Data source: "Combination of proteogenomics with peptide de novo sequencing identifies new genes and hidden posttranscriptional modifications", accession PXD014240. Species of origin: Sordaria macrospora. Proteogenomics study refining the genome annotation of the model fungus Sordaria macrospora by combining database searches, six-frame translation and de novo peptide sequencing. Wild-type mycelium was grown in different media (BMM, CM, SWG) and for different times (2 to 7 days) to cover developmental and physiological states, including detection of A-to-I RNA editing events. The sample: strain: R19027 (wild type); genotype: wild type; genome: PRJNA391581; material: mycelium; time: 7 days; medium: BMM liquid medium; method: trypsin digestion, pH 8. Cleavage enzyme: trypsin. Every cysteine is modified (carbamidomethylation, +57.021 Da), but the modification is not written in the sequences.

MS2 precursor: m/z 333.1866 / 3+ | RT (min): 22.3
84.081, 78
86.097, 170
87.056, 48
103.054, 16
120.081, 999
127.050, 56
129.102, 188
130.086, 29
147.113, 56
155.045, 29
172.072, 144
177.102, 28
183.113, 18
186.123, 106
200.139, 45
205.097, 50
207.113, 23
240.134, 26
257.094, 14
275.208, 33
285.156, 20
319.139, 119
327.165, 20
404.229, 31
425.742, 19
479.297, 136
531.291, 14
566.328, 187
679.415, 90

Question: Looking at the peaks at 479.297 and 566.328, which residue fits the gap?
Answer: The distance between the peaks is 87.031, which fits the residue mass of serine (S), 87.032.

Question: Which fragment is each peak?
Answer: y1 +K at 147.113, y2 +K at 275.208, y4 +FG at 479.297, y5 +S at 566.328, y6 +L at 679.415, y8^2+ +GN at 425.742, b2 +FG at 205.097, b3 +N at 319.139, y1-18 at 129.102, y1-17 at 130.086, a2 at 177.102, int. GN at 172.072, int. GK at 186.123, int. GNL at 285.156, K-17 immonium at 84.081, L/I immonium at 86.097, N immonium at 87.056, F immonium at 120.081

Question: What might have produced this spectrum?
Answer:
1) FGNLSFGKK, probability 99%